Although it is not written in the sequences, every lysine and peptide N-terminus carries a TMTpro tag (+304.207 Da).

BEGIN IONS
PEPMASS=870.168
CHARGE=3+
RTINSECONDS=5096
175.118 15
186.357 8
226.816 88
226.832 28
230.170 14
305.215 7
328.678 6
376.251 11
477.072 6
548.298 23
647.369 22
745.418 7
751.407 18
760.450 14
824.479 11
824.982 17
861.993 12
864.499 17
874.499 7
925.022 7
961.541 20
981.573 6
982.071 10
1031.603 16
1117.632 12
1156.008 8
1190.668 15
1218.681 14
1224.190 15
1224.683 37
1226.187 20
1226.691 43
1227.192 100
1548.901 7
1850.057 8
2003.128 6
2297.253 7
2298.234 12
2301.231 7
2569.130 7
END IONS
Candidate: AGDVITSLN[Ammonia-loss]GKPISSFAALR
Reliability: very low
Neutral mass: 2607.482 Da
Assigned peaks:
- y_1+, 175.118
- cleaved tag, 305.215
- b_1+, 376.251
- b_3+, 548.298
- b_4+, 647.369
- y_7+, 751.407
- b_5+, 760.450
- b_11++, 824.479
- b_11++ isotope, 824.982
- y_8+, 864.499
- y_14++, 874.499
- y_15++, 925.022
- y_9+, 961.541
- y_16++, 981.573
- y_16++ isotope, 982.071

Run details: Digestion was done with trypsin. Data acquired on Orbitrap Fusion Lumos.